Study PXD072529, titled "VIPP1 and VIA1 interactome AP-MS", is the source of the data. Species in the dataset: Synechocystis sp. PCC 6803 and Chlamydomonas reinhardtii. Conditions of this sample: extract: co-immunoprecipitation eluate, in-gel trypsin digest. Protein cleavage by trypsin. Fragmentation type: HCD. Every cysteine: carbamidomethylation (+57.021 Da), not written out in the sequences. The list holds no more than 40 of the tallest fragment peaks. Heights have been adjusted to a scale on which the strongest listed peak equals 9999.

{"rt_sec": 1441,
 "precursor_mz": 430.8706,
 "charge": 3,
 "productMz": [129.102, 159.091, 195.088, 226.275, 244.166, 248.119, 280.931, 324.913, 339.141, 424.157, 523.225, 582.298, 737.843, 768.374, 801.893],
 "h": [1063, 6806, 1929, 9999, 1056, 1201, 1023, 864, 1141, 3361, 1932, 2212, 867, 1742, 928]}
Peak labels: 129.102 (y1-H2O), 159.091 (immonium W), 195.088 (b2), 244.166 (y2), 339.141 (internal NSH), 424.157 (b4), 523.225 (b5), 582.298 (y5), 768.374 (y6)
Proposed peptide: GHNDVWNSHPK 99%
Calculated mass: 1289.5901 Da; Precursor mass error: -0.1 ppm; Matched intensity: 59%; Cleavages seen: 5 of 10; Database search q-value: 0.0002; Protein match: Uncharacterized protein (CHLRE_08g358556v5, A8JIE5); Location: 2-12; Taxon: Chlamydomonas reinhardtii; Order taken from the database: G1-H2, N3-D4, N7-H9, P10-K11